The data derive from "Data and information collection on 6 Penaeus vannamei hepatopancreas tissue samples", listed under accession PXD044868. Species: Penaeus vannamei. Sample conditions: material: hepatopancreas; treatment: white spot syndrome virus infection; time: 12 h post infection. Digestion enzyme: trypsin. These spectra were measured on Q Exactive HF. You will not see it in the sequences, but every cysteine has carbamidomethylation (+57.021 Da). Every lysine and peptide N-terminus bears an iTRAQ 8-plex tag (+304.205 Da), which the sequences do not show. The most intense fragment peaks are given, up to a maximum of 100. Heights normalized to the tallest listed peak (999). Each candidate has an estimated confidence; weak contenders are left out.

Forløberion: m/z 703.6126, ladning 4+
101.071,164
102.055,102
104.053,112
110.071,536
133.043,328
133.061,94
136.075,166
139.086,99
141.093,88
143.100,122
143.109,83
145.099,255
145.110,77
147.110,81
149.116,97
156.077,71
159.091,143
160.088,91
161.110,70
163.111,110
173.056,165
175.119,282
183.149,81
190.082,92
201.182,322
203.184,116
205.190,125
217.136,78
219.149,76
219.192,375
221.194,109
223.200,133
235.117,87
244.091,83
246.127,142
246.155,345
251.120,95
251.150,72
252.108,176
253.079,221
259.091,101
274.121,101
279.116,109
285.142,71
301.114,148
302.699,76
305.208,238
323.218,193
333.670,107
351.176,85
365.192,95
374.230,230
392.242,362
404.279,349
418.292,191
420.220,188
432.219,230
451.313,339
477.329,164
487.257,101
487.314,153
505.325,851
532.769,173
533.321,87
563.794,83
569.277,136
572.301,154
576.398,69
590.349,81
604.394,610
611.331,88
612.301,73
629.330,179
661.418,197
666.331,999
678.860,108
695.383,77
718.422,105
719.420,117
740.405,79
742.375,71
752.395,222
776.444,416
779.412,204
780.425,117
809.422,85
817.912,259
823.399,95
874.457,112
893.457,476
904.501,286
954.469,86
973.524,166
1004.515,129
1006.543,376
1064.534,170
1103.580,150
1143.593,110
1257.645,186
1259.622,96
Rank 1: SLVGDQCLMFVNHLNLPHGEAR
Estimated probability: 99%
Modifications: only the fixed ones
Intensity explained: 60%
Cleavages seen: 20 of 21
Observed mass: 2810.421 Da
Residues whose order the peaks leave open: G19-E20
Fragment annotation:
175.119 y1
246.155 y2
432.219 y4
569.277 y5
285.142 y5^2
666.331 y6
333.670 y6^2
779.412 y7
893.457 y8
1006.543 y9
1143.593 y10
572.301 y10^2
1257.645 y11
629.330 y11^2
678.860 y12^2
752.395 y13^2
817.912 y14^2
874.457 y15^2
954.469 y16^2
392.242 b1
505.325 b2
604.394 b3
661.418 b4
776.444 b5
904.501 b6
1064.534 b7
563.794 y10-17^2
487.314 b2-18
477.329 a2
576.398 a3
173.056 int GD
235.117 int PH
244.091 int DQ
246.127 int CL-28
251.120 int MF-28
251.150 int HL
252.108 int NH
274.121 int CL
279.116 int MF
301.114 int GDQ
351.176 int VNH
365.192 int NHL
101.071 Q immonium
102.055 E immonium
104.053 M immonium
110.071 H immonium
133.043 C(cam) immonium